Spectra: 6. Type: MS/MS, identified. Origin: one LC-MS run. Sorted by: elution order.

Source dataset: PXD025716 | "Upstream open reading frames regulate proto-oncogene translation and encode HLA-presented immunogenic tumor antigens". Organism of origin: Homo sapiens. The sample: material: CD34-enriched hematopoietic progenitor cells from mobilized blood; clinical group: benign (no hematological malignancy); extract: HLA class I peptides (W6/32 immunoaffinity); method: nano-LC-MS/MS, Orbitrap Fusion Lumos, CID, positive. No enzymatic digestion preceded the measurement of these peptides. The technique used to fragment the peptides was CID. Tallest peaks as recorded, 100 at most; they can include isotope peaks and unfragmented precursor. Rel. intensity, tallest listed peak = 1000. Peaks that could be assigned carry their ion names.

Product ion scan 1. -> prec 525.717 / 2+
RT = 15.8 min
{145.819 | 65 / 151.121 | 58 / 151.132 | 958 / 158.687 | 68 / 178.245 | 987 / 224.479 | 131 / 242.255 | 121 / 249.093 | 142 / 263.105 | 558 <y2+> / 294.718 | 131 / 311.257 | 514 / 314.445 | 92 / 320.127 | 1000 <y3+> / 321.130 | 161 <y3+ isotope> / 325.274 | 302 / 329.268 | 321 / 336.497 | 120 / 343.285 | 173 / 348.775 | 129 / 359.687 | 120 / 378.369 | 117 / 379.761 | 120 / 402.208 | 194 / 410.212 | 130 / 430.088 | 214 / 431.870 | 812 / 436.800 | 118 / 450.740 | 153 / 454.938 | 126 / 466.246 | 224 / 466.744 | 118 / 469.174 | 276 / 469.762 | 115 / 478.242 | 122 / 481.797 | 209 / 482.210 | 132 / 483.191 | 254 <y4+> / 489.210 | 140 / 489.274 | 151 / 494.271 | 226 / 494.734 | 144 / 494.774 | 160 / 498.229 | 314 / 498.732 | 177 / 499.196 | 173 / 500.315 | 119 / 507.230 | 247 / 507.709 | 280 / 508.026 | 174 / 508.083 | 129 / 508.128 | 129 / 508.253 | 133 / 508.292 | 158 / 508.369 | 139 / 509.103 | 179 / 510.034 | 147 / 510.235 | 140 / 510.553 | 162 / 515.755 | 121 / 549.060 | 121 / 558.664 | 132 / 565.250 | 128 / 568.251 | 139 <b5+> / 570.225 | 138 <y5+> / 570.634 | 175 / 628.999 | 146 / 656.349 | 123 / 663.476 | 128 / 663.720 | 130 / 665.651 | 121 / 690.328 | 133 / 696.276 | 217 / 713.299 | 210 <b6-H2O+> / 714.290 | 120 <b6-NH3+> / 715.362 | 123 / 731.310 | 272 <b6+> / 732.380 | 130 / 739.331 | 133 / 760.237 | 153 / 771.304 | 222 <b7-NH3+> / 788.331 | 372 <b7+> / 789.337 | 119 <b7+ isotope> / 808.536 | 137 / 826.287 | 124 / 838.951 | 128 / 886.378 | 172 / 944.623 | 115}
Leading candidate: QHQSSYGPM[Oxidation]
Est. probability: 95%
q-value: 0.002; Order not fixed by the main ion series: Q1-S4, P8-M9

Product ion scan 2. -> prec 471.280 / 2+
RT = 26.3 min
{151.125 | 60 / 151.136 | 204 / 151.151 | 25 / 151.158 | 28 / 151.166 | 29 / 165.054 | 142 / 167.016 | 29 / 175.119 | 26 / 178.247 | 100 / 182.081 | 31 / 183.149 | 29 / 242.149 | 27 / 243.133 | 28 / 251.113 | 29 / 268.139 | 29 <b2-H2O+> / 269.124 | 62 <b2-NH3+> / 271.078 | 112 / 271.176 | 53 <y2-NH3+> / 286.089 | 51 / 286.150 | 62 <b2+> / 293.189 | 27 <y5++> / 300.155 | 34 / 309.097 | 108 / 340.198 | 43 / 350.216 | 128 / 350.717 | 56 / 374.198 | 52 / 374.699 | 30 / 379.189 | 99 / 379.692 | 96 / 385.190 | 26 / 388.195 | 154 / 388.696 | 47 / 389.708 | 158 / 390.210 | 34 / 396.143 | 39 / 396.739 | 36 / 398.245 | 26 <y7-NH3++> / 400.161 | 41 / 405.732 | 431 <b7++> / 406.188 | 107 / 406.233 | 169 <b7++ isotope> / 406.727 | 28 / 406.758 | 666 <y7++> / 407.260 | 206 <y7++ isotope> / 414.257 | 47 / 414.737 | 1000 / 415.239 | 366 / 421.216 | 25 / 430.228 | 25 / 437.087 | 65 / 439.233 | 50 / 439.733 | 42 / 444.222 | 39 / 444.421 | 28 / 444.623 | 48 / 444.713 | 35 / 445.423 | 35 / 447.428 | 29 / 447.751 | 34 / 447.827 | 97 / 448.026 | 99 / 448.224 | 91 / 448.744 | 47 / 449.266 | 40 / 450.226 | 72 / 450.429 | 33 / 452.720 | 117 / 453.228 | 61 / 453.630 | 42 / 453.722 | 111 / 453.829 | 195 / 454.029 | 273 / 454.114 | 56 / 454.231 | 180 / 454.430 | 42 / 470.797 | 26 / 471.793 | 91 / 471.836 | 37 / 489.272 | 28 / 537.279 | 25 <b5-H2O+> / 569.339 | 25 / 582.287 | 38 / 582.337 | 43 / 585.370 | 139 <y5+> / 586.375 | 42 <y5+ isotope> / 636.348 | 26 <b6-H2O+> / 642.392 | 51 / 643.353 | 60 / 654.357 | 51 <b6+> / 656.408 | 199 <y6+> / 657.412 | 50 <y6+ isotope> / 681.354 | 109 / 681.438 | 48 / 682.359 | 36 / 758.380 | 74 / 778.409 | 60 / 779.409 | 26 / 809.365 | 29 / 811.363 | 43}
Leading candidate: ERAPTVRL
Est. probability: 99%
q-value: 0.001; Order not fixed by the main ion series: P4-V6

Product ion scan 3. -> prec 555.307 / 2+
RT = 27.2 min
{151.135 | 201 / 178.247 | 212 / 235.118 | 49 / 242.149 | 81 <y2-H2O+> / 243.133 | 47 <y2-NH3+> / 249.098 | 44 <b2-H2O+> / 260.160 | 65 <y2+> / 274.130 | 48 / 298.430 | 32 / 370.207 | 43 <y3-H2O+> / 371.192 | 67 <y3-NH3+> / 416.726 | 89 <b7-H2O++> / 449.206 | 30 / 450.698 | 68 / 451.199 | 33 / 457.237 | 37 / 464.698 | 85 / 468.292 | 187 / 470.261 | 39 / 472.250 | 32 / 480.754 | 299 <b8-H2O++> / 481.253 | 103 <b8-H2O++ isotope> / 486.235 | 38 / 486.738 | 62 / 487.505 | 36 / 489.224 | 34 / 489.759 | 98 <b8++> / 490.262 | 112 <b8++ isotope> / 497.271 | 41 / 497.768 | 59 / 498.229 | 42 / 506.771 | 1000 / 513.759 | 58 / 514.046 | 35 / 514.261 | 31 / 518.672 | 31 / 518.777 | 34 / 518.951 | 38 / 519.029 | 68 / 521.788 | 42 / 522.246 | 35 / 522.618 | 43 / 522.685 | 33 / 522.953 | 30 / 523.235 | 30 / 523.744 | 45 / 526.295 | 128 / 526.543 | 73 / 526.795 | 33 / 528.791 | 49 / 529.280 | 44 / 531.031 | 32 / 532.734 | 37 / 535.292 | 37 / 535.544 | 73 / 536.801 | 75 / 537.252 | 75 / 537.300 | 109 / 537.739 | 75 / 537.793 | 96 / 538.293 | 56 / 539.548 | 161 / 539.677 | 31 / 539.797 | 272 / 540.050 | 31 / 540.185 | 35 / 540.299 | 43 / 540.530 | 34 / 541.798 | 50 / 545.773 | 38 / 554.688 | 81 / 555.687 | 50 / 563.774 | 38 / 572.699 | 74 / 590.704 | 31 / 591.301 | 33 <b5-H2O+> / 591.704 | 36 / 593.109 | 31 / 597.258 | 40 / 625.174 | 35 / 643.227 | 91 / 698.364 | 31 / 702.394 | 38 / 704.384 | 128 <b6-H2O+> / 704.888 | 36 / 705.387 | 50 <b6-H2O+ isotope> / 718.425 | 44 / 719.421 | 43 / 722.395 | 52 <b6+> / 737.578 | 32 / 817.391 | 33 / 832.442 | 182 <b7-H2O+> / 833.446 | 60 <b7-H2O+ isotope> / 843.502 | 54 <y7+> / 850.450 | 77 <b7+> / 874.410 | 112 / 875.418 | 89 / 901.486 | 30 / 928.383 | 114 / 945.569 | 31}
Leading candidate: EHSRVLQQL
Est. probability: 99%
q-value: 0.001; Order not fixed by the main ion series: E1-H2, S3-L6

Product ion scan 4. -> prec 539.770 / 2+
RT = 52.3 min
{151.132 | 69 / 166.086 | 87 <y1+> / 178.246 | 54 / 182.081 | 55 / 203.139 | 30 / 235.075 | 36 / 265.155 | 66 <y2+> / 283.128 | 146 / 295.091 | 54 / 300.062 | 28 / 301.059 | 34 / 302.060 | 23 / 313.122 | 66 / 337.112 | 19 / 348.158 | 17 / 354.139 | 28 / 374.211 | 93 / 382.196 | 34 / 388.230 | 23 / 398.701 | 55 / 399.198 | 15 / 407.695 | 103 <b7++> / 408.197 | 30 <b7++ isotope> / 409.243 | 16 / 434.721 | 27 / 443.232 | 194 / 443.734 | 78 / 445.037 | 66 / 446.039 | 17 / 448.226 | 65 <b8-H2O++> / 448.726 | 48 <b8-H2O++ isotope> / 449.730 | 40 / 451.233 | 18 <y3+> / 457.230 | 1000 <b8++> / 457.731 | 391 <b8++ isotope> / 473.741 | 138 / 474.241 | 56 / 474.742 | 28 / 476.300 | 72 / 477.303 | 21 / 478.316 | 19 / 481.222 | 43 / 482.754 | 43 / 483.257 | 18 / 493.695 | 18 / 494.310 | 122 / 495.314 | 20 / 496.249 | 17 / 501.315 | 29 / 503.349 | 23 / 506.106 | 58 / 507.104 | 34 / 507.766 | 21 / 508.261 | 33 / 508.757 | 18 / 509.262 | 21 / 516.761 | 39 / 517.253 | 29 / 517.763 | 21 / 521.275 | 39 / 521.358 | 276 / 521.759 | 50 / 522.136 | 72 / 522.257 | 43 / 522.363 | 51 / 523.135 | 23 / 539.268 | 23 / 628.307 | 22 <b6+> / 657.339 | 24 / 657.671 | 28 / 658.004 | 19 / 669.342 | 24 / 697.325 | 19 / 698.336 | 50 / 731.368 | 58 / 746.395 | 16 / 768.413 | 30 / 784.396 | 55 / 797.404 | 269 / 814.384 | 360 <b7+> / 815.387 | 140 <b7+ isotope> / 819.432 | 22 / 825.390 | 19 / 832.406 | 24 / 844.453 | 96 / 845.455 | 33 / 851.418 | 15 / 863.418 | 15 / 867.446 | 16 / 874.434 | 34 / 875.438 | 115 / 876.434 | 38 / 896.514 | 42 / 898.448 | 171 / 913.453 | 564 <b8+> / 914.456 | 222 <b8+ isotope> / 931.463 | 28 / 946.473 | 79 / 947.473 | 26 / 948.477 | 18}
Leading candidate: RPETGSWVF
Est. probability: 99%
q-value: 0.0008; Order not fixed by the main ion series: R1-S6
Another precursor seems to contribute: LPSEIEVKY [z=2] - 182.081 = y1+, 409.243 = y3+, 669.342 = b6+, 768.413 = b7+, 867.446 = y7+, 896.514 = b8+

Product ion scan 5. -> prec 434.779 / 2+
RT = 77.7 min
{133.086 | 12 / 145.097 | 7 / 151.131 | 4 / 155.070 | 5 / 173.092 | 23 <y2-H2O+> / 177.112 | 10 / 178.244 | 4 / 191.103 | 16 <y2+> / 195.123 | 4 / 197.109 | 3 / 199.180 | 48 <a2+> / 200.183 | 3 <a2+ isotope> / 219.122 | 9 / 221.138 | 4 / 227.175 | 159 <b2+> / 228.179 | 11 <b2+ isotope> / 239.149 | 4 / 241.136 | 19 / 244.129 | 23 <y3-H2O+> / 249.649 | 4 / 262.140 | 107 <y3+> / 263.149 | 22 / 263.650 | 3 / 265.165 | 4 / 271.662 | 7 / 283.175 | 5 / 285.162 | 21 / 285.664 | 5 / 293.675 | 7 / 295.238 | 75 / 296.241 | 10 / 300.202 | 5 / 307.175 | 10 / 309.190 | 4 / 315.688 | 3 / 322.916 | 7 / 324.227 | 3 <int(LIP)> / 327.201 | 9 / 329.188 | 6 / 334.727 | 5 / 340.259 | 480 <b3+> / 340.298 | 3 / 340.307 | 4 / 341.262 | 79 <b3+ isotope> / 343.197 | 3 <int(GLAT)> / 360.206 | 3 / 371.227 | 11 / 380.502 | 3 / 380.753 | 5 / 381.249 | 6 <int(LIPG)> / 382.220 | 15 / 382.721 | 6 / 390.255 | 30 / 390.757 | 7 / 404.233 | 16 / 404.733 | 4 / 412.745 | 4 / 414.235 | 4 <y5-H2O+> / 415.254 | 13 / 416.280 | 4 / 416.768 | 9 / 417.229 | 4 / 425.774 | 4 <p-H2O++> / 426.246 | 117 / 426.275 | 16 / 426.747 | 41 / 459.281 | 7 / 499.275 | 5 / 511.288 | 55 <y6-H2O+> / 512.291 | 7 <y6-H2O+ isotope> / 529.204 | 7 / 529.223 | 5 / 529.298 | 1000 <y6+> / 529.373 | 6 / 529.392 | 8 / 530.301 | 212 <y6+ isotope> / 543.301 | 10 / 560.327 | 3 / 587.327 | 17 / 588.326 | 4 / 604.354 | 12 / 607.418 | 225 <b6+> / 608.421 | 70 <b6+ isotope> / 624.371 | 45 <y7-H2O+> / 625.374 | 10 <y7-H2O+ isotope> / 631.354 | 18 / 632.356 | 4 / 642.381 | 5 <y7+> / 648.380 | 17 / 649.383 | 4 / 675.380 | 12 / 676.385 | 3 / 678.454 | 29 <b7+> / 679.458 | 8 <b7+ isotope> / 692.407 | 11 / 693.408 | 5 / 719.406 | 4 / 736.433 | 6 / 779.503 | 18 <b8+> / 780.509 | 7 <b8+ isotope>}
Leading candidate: LLIPGLATA
Est. probability: 99%
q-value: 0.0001; Order not fixed by the main ion series: P4-L6

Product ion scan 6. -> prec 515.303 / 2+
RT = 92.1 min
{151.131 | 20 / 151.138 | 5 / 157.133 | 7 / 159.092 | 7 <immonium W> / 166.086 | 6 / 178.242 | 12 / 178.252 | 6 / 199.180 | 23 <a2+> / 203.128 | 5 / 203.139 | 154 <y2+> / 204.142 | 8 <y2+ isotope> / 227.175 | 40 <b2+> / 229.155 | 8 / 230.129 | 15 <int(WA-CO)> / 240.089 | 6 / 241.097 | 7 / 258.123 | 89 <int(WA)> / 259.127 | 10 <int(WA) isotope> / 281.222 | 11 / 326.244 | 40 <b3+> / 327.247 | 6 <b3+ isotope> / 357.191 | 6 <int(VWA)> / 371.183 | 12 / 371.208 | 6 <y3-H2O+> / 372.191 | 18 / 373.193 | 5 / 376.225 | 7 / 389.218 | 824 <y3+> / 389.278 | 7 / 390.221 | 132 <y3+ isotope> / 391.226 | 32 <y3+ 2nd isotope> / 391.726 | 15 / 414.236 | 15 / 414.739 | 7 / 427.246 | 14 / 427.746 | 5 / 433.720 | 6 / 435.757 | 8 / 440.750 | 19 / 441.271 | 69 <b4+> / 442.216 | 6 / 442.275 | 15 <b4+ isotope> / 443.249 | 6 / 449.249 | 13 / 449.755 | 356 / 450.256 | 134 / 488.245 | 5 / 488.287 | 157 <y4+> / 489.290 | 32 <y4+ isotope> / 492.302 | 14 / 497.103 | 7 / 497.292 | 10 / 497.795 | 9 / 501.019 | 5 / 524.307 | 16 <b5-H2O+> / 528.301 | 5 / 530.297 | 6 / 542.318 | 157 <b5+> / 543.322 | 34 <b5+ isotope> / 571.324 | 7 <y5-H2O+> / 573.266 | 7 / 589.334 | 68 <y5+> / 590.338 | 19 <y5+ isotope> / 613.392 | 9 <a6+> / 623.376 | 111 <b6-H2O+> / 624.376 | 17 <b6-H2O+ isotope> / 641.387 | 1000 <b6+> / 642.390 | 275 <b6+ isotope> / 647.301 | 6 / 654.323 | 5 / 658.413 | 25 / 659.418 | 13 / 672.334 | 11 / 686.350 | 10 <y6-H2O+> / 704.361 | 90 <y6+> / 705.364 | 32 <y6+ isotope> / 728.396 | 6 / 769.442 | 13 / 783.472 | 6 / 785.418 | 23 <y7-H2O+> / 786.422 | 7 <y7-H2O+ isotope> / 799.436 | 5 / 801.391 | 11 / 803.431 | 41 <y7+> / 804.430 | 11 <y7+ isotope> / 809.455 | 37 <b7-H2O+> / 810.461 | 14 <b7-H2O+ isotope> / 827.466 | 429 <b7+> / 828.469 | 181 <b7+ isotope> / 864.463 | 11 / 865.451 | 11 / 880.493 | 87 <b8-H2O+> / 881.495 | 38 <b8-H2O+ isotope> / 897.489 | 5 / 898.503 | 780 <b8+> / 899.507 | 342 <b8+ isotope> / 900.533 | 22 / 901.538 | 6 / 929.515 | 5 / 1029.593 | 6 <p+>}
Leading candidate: ILVDTVWAL
Est. probability: 99%
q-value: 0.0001; Order not fixed by the main ion series: none